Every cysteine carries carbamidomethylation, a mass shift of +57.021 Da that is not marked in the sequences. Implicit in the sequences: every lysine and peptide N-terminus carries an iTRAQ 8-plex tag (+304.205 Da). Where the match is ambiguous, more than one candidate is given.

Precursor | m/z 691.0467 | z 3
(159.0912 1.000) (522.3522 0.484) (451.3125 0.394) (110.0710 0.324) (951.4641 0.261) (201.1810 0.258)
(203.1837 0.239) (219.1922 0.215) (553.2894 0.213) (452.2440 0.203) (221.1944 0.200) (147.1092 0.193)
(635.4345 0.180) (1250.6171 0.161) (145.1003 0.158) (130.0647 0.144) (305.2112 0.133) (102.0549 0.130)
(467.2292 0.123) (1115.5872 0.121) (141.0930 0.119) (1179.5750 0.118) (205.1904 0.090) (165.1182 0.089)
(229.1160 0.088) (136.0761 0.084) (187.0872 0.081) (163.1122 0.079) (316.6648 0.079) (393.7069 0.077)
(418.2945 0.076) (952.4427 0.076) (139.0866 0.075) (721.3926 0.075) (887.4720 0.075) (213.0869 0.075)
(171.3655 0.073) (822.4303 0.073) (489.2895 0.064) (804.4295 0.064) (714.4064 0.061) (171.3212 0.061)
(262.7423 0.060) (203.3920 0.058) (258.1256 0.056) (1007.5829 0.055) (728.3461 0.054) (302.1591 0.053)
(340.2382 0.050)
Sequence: M[Oxidation]TPATELDAWLAK, 99%
Molecular formula: C79[13C]14H151N21[15N]2O27S | Calculated monoisotopic mass: 2070.1281 Da | Mass error: -4.7 ppm | Bond coverage: 11 of 12
What each peak is:
* 159.0912 = imm(W)
* 522.3522 = y2
* 451.3125 = y1
* 951.4641 = b6
* 553.2894 = b2
* 452.2440 = b1
* 635.4345 = y3
* 1250.6171 = b9
* 305.2112 = cleaved tag
* 102.0549 = imm(E)
* 1115.5872 = b8-CH4SO
* 1179.5750 = b8
* 229.1160 = int(LD)
* 721.3926 = b4
* 887.4720 = b6-CH4SO
* 822.4303 = b5
* 804.4295 = b5-H2O
* 1007.5829 = y6

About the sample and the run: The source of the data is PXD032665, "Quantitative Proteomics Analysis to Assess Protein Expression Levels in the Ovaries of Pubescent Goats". Derived from Capra hircus. Sample details: strain: Anhui white goat; material: ovary; itraq mix: prepubertal and pubertal ovaries. The peptides result from digestion with trypsin. Measured on Q Exactive HF.